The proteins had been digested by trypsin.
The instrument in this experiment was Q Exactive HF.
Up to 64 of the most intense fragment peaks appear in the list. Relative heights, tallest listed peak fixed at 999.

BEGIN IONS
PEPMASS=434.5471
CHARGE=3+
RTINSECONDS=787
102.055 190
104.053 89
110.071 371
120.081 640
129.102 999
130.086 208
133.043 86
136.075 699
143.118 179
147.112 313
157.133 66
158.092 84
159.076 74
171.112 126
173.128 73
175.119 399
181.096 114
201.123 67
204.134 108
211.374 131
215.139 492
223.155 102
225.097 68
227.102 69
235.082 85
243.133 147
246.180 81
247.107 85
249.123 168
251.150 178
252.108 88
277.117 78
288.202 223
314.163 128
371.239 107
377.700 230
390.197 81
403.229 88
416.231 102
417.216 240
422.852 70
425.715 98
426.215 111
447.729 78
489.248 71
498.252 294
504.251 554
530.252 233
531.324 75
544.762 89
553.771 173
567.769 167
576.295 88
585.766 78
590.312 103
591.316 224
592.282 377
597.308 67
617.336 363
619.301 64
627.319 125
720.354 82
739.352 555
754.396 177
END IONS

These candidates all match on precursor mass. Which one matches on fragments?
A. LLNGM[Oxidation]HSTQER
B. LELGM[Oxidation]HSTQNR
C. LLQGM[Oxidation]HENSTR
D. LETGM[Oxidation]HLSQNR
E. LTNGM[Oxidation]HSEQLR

D, that is, LETGM[Oxidation]HLSQNR.

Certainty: 99%
Labelled peaks:
  175.12 y1
  417.22 y3
  504.25 y4
  617.34 y5
  754.40 y6
  377.70 y6++
  530.25 y9++
  243.13 b2
  158.09 y1-NH3
  498.25 y9-CH4SO++
  585.77 y10-H2O++
  215.14 a2
  102.06 Imm-E
  104.05 Imm-M
  110.07 Imm-H